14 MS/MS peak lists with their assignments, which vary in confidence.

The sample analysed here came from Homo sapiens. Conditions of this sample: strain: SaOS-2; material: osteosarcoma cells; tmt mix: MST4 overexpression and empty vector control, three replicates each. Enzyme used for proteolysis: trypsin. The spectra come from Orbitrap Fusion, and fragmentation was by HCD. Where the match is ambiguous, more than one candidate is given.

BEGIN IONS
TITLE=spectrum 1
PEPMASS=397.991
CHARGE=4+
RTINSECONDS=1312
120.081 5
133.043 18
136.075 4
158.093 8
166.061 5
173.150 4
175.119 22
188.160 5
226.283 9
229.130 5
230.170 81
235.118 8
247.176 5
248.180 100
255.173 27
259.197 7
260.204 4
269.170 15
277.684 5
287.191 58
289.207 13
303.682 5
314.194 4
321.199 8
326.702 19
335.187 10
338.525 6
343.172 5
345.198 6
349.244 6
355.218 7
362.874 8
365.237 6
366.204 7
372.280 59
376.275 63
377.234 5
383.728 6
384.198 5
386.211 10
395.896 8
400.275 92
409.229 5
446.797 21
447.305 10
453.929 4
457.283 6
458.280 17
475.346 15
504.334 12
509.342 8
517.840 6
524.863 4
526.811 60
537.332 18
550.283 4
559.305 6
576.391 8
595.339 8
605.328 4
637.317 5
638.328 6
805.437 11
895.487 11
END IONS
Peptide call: unassigned

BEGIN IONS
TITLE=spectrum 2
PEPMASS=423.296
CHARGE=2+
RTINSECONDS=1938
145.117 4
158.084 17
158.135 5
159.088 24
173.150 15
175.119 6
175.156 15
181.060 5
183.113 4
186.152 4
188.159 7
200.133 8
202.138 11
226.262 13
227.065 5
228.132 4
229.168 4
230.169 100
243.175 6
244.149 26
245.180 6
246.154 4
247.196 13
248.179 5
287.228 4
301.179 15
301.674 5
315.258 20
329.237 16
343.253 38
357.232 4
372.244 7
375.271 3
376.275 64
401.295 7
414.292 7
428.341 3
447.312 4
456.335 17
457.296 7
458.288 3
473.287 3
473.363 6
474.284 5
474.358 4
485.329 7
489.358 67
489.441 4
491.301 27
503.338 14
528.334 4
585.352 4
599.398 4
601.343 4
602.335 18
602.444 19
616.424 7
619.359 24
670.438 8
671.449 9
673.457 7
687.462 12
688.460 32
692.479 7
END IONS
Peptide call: unassigned

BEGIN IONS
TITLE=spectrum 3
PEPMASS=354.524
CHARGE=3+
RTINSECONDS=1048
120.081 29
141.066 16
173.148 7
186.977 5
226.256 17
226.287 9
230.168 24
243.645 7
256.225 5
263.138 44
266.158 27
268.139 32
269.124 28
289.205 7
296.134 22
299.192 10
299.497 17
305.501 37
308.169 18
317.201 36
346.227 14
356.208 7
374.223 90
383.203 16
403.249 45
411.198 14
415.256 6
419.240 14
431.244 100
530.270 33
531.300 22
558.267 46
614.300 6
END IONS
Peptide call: unassigned

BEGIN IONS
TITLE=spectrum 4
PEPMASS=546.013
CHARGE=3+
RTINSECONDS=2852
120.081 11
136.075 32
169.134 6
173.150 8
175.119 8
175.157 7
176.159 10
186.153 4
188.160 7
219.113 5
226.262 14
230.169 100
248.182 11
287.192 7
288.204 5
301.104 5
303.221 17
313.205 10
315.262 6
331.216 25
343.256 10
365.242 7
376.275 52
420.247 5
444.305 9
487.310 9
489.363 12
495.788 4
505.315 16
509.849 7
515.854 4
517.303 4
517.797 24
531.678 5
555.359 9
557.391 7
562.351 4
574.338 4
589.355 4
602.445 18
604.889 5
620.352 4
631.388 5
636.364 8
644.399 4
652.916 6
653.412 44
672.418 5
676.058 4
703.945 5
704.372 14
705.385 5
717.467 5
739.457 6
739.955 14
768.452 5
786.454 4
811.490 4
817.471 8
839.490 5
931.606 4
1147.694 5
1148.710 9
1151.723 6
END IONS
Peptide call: unknown

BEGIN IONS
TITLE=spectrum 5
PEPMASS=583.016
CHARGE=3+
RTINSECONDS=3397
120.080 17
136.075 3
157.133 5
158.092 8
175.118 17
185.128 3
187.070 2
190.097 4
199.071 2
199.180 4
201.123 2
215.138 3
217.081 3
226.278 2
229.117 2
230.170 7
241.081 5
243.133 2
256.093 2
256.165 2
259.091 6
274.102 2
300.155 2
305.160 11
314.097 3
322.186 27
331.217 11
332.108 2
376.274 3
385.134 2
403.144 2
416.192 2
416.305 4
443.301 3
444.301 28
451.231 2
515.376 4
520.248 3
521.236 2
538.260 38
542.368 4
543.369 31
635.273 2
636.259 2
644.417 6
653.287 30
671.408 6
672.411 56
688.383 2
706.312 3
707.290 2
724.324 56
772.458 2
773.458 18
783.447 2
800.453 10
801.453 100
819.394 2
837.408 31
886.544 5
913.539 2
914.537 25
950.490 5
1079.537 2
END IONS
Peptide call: not identified

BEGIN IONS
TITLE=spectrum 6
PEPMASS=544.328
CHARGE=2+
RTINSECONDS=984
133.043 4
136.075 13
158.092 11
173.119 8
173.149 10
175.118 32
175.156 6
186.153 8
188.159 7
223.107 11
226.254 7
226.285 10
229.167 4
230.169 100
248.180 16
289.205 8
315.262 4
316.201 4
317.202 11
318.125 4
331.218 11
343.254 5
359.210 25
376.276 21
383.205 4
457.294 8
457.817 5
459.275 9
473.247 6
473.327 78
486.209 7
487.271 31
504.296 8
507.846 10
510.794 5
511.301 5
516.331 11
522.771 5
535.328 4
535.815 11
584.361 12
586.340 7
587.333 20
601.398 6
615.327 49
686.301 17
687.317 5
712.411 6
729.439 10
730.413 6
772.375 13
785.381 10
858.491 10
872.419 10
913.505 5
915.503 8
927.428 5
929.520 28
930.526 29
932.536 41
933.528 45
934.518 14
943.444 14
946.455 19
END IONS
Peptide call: not identified

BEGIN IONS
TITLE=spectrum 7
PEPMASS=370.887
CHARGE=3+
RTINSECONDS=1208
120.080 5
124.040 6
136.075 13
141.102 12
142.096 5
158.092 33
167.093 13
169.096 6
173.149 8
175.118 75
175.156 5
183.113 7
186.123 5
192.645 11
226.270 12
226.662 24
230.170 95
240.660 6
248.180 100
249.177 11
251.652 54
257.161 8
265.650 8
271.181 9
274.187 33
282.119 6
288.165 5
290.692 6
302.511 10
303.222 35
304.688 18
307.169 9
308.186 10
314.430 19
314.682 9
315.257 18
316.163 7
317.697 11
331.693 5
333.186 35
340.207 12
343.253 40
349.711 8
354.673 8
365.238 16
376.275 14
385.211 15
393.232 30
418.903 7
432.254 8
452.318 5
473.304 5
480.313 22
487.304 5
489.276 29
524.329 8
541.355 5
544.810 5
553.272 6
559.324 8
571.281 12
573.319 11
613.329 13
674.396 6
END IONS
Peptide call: no reliable match

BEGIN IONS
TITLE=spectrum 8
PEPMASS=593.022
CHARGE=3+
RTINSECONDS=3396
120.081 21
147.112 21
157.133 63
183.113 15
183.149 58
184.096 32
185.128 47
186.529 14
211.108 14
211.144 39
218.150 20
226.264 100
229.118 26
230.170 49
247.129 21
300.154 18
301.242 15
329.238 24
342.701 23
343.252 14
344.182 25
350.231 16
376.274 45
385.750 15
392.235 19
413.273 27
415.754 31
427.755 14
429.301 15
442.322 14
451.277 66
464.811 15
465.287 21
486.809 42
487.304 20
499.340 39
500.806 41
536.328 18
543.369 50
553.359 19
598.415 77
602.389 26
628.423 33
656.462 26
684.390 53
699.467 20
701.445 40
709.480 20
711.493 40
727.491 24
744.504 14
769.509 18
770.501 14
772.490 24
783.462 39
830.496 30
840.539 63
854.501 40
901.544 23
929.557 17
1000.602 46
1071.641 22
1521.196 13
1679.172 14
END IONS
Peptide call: none found

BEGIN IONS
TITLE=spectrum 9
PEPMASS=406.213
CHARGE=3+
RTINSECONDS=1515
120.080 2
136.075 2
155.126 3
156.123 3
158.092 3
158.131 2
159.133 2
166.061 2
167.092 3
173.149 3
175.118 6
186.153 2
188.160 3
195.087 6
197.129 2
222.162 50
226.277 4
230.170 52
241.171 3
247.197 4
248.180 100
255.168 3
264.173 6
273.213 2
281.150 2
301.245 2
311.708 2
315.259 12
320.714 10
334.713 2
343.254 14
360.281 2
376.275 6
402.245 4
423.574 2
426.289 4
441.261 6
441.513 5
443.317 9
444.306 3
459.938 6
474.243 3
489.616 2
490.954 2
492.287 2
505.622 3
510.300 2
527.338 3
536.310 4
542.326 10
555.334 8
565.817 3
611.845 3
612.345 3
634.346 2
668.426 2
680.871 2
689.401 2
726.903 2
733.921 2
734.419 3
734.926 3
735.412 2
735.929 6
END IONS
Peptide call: not identified

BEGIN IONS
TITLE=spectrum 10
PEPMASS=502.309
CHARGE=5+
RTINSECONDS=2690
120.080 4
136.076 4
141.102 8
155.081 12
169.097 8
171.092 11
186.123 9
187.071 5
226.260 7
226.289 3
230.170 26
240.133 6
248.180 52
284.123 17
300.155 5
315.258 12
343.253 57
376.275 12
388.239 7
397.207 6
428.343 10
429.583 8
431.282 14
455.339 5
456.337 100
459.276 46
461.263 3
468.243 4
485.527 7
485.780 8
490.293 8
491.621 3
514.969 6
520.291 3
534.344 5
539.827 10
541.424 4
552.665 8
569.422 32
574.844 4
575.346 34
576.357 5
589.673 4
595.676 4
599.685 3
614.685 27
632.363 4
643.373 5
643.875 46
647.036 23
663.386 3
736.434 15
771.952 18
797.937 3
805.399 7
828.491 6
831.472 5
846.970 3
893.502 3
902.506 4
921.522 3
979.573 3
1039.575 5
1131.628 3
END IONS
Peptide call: none found

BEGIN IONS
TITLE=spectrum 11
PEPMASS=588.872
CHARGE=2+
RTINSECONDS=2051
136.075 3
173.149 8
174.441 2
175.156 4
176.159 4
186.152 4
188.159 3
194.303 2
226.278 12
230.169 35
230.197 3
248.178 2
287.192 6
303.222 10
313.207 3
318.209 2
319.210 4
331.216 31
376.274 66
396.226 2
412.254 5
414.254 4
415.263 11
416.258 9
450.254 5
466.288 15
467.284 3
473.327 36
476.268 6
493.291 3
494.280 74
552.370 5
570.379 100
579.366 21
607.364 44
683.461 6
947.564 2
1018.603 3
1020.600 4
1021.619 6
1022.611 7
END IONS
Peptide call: unidentified

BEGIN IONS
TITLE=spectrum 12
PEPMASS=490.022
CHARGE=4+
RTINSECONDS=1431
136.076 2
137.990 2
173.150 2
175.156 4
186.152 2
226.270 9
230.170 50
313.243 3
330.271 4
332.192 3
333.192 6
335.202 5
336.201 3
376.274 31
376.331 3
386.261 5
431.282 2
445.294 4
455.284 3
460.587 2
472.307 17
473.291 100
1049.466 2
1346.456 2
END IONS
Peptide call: no confident match

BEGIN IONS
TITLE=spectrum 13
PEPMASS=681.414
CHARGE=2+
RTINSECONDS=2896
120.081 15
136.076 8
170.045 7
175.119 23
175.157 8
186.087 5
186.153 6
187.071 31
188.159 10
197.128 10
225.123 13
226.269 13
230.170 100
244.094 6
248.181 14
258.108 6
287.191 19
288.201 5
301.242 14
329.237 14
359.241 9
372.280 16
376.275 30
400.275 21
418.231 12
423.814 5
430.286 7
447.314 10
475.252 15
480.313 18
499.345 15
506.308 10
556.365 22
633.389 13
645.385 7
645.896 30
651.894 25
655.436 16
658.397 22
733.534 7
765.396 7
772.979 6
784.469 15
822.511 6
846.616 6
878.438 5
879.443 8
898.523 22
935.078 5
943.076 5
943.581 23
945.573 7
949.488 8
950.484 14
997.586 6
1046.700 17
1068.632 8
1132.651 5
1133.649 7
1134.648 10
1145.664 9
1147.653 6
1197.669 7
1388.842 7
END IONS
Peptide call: not identified

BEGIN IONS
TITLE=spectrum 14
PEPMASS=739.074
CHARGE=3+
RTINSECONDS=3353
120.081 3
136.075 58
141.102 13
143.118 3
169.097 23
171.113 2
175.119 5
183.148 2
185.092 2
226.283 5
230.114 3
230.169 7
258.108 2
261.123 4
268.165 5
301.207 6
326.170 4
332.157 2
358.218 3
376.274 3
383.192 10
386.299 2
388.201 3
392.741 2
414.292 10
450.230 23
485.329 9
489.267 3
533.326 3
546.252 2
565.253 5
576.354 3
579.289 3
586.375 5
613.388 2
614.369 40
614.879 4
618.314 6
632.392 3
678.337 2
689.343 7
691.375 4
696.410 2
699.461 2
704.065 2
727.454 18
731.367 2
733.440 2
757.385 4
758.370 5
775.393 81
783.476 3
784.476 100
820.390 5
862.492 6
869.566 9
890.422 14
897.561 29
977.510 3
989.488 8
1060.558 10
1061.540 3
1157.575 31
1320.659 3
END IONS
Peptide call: unidentified